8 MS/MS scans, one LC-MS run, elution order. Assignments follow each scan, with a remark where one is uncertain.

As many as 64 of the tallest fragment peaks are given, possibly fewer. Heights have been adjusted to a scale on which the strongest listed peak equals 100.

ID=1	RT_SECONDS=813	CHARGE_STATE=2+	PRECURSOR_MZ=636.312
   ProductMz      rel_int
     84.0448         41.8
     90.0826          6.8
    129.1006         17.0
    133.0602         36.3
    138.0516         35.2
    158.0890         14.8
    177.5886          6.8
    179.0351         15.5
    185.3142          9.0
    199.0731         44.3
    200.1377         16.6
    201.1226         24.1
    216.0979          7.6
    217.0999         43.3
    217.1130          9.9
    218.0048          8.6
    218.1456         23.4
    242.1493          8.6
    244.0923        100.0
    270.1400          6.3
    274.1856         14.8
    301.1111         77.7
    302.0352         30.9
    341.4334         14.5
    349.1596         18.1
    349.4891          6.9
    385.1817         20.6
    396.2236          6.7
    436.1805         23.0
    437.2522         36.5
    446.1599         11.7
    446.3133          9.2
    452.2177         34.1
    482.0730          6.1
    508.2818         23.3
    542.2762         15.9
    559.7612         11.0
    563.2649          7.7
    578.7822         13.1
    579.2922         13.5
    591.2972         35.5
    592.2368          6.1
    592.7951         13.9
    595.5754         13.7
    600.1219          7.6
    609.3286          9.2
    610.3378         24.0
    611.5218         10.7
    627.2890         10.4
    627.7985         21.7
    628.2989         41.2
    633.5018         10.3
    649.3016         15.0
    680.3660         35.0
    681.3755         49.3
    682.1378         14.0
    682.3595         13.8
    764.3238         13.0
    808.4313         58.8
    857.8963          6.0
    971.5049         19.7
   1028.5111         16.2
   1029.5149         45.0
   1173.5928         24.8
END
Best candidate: N[Deamidated]QGYQATAYVR (confidence 0.60); NQ[Deamidated]GYQATAYVR (confidence 0.30)
Peak identities (first sequence): 244.0923 = b2, 301.1111 = b3, 808.4313 = y7, 84.0448 = Q-NH3 immonium, 437.2522 = y3, 680.3660 = y6, 508.2818 = y4, 627.7985 = parent-NH3^2, 971.5049 = y8, 1028.5111 = y9, 274.1856 = y2, 578.7822 = y10^2, 764.3238 = b7, 446.1599 = b4-H2O, 627.2890 = parent-H2O^2, 609.3286 = y5, 216.0979 = a2, 592.2368 = b5

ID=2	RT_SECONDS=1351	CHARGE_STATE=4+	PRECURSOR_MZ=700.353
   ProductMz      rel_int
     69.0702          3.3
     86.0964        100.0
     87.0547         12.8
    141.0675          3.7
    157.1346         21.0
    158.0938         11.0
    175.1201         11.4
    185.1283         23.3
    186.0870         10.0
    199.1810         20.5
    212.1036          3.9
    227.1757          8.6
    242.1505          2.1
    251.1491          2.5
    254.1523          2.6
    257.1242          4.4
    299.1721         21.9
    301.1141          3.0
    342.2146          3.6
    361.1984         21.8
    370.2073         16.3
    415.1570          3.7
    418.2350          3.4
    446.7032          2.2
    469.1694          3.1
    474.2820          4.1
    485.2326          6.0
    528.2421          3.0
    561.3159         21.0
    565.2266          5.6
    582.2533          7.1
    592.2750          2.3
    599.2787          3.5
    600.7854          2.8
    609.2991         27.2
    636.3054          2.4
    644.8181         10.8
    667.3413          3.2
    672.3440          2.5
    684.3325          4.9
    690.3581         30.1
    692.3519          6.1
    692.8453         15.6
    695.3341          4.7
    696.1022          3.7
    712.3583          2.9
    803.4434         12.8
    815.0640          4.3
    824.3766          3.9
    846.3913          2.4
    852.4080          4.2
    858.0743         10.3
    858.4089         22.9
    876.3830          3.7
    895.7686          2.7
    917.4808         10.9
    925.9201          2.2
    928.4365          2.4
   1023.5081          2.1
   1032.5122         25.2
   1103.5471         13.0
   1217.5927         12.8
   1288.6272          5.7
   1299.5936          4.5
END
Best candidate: IIETLQHIVLN[Deamidated]NQQDFHDDVSYR (confidence 0.10); IIETLQHIVLNN[Deamidated]QQDFHDDVSYR (confidence 0.10); IIETLQHIVLNNQ[Deamidated]QDFHDDVSYR (confidence 0.05); IIETLQHIVLNNQQ[Deamidated]DFHDDVSYR (confidence 0.05)
Peak identities (first sequence): 86.0964 = L/I immonium, 858.4089 = y21^3 M+1, 199.1810 = a2, 87.0547 = N immonium, 175.1201 = y1, 158.0938 = y1-NH3, 858.0743 = y21^3, 227.1757 = b2, 815.0640 = y20^3, 876.3830 = y14^2, 418.2350 = b7^2, 895.7686 = y22^3, 925.9201 = y15^2

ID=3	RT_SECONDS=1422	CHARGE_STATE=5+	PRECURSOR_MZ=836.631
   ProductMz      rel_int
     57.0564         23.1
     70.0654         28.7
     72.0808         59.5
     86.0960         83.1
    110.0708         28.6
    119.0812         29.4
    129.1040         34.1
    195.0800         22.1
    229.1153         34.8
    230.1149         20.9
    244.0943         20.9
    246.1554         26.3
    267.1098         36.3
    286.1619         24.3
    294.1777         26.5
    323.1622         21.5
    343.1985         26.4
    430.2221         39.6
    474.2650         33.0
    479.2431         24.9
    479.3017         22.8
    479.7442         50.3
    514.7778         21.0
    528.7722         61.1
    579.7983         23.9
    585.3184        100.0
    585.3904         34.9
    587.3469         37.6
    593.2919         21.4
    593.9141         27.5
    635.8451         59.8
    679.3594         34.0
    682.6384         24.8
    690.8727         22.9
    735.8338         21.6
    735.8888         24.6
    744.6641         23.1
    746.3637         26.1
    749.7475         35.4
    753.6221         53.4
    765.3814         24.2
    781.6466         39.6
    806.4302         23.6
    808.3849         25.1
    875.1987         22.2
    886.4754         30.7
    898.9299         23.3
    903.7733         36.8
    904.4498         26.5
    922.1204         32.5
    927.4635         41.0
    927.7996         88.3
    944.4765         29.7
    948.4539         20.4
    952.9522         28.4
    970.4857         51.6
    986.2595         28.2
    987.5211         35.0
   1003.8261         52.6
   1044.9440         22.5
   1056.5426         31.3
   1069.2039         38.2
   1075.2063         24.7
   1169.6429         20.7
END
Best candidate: IKYTHNEAVITQAEVEEVHQFTPFHEITGGNAIVEAR picked at isotope +1 (confidence 0.85)
Intensity explained: 52%
Residues whose order the peaks leave open: I1-A8, E14-I27, G29-A32, V34-E35, A36-R37
Peak identities: 585.3184 = b10^2, 927.7996 = y25^3 M+1, 86.0960 = L/I immonium, 528.7722 = b9^2, 635.8451 = b11^2, 72.0808 = V immonium, 1003.8261 = y27^3, 970.4857 = y10-NH3, 479.7442 = b8^2 M+1, 927.4635 = y25^3, 587.3469 = y5, 903.7733 = y24^3, 267.1098 = int(HE), 987.5211 = y10, 474.2650 = y4, 1056.5426 = b9, 886.4754 = y9, 70.0654 = P immonium, 110.0708 = H immonium, 294.1777 = y5^2, 343.1985 = int(ITQ), 246.1554 = y2, 479.2431 = b8^2, 690.8727 = b12-H2O^2, 244.0943 = int(NE), 230.1149 = int(TQ), 1169.6429 = b10

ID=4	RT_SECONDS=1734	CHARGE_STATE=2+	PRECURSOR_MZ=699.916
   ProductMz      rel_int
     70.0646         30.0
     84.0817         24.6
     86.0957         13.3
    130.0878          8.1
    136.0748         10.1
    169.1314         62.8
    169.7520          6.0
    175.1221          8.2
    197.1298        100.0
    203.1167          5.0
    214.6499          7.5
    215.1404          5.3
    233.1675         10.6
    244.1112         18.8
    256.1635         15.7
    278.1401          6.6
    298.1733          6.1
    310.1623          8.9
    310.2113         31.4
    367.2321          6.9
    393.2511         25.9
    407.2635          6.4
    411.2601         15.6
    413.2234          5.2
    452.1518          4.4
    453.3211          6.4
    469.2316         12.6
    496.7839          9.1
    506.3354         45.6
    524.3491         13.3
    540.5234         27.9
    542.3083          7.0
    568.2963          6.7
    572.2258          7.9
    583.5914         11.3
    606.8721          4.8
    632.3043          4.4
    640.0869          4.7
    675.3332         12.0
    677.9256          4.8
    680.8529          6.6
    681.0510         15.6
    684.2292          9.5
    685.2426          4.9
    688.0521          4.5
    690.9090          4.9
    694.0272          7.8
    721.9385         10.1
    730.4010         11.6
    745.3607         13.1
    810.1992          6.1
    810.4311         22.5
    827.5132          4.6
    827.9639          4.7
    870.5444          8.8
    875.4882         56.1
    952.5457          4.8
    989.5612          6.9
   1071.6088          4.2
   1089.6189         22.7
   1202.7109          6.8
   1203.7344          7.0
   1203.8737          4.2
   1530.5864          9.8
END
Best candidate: PVITIPEELFLK (confidence 0.80)
Peak identities: 197.1298 = b2, 169.1314 = a2, 875.4882 = y7, 506.3354 = b5-H2O, 310.2113 = b3, 70.0646 = P immonium, 393.2511 = b4-H2O, 84.0817 = K-NH3 immonium, 1089.6189 = y9, 411.2601 = b4, 86.0957 = L/I immonium, 524.3491 = b5, 469.2316 = int(IPEE), 130.0878 = y1-NH3, 1202.7109 = y10, 407.2635 = y3, 215.1404 = int(IT), 690.9090 = parent-H2O^2, 1071.6088 = y9-H2O

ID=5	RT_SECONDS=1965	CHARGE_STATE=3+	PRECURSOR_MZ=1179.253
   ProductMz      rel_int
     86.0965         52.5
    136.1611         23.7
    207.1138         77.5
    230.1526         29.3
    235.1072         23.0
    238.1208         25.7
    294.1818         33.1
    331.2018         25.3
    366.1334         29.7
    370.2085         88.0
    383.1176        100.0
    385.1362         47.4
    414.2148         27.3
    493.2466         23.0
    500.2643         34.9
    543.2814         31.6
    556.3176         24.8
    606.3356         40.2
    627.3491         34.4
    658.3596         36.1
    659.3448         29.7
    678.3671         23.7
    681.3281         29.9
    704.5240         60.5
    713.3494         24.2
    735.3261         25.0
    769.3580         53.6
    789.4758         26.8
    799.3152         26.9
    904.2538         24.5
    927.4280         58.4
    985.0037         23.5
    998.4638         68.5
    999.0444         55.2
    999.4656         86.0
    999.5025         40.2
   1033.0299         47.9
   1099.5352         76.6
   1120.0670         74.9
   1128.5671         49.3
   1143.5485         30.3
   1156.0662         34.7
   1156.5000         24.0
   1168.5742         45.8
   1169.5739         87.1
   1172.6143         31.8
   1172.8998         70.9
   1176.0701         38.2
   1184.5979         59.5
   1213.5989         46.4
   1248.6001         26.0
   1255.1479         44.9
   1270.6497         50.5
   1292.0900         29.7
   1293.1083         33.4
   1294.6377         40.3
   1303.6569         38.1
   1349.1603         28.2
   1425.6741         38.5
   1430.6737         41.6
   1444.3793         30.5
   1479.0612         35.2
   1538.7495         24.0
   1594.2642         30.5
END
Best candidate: AYLTNLYLSADSEKVQ[Deamidated]EAIQEGIASATMFDGAK (confidence 0.80)
Peak identities: 999.4656 = y10 M+1, 207.1138 = a2, 1120.0670 = b20^2, 998.4638 = y10, 1184.5979 = b21^2, 927.4280 = y9, 769.3580 = y7, 86.0965 = L/I immonium, 1168.5742 = y12, 1430.6737 = y27^2, 1294.6377 = b12-H2O, 999.5025 = b18^2, 1425.6741 = y14, 1176.0701 = b21-NH3^2, 658.3596 = b6-H2O, 1156.0662 = y22^2, 659.3448 = b6-NH3, 1349.1603 = y26^2, 713.3494 = y14^2, 1538.7495 = y15, 235.1072 = b2

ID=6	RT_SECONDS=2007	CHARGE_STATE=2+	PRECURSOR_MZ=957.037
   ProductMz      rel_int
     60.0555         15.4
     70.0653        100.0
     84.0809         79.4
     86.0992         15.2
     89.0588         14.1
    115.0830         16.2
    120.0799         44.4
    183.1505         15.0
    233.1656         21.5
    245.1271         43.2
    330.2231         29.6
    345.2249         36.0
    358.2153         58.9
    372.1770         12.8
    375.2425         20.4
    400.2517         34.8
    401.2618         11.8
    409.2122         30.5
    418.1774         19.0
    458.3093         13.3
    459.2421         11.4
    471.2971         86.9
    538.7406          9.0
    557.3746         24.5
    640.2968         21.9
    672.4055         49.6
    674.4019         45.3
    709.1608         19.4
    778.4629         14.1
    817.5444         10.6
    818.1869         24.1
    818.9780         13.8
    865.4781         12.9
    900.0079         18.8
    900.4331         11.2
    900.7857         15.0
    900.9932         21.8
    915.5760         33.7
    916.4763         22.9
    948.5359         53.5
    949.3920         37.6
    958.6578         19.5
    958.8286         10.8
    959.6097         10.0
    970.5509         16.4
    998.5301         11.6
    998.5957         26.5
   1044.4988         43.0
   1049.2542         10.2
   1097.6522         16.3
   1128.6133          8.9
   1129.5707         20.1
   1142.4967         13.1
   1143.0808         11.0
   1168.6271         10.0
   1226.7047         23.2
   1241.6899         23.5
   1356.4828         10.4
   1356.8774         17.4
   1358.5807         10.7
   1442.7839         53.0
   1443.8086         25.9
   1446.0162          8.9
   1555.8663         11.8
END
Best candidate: LPFLSEEVNVIDVLGLR (confidence 0.75)
Peak identities: 70.0653 = P immonium, 471.2971 = b4, 358.2153 = b3, 948.5359 = parent-NH3^2, 1442.7839 = y13, 672.4055 = y6, 120.0799 = F immonium, 245.1271 = int(PF), 345.2249 = y3, 330.2231 = a3, 998.5957 = y9, 557.3746 = y5, 1241.6899 = b11, 1226.7047 = y11, 1097.6522 = y10, 86.0992 = L/I immonium, 183.1505 = a2, 458.3093 = y4, 1555.8663 = y14, 1128.6133 = b10

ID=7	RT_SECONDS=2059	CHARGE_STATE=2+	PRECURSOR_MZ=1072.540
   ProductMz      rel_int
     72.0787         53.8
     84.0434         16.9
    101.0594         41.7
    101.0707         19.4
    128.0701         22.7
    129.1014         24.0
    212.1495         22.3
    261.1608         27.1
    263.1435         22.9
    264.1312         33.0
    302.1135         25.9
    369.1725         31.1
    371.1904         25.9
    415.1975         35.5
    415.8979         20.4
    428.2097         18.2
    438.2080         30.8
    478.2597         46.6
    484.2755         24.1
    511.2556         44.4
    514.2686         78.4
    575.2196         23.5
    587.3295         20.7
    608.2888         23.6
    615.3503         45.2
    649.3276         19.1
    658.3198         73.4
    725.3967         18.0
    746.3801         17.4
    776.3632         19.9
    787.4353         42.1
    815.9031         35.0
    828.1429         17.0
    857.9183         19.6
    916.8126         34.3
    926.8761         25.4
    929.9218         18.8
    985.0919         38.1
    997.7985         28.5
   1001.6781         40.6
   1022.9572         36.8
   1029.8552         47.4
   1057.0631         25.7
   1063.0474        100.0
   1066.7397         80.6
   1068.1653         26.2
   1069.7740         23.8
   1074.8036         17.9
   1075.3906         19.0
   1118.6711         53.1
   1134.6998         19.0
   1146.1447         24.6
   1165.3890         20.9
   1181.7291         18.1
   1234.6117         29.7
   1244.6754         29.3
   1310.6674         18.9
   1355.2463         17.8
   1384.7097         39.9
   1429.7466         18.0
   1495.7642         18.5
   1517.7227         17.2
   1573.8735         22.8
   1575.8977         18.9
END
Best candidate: DWLVIPDAAAAYIYEAVNK plus a sodium ion in place of a proton (+21.982 Da), site not determined (confidence 0.40)
Peak identities: 514.2686 = b4, 72.0787 = V immonium, 415.1975 = b3, 815.9031 = y15^2, 1234.6117 = y11, 261.1608 = y2, 302.1135 = b2, 129.1014 = y1-H2O, 1517.7227 = y14

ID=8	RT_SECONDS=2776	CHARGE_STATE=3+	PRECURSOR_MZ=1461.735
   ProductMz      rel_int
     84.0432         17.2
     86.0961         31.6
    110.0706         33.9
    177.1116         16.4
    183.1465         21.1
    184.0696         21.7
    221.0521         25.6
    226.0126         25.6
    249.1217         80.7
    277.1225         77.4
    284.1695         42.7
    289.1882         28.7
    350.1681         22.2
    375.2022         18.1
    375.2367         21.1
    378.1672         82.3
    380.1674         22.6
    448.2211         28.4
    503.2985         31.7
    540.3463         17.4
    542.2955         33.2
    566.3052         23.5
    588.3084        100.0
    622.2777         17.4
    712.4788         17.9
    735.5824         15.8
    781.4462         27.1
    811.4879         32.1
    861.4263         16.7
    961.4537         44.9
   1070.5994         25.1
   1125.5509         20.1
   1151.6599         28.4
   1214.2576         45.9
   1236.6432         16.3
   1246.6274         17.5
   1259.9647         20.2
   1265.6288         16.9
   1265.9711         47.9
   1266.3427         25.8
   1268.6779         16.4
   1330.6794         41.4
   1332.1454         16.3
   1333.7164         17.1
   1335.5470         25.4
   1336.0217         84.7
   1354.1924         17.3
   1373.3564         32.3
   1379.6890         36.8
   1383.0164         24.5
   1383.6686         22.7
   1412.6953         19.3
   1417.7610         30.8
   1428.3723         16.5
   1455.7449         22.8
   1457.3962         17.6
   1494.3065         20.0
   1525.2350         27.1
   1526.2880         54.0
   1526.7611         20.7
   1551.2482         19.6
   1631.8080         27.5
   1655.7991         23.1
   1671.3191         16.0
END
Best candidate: TFEPLPFLQFINLGC[Carbamidomethyl]NLLTELSFGTFQAWHGMQ[Deamidated]FLHK (confidence 0.75)
Peak identities: 588.3084 = b5, 378.1672 = b3, 249.1217 = b2, 284.1695 = y2, 110.0706 = H immonium, 86.0961 = L/I immonium, 448.2211 = int(TFQA), 1631.8080 = y13, 1655.7991 = y28^2, 1455.7449 = parent-H2O^3, 1383.6686 = y11, 350.1681 = a3, 375.2022 = int(FIN), 1246.6274 = y21^2, 84.0432 = E-H2O immonium, 1333.7164 = b11, 861.4263 = y7

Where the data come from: Proteolysis was carried out with trypsin. The data were collected using CID fragmentation.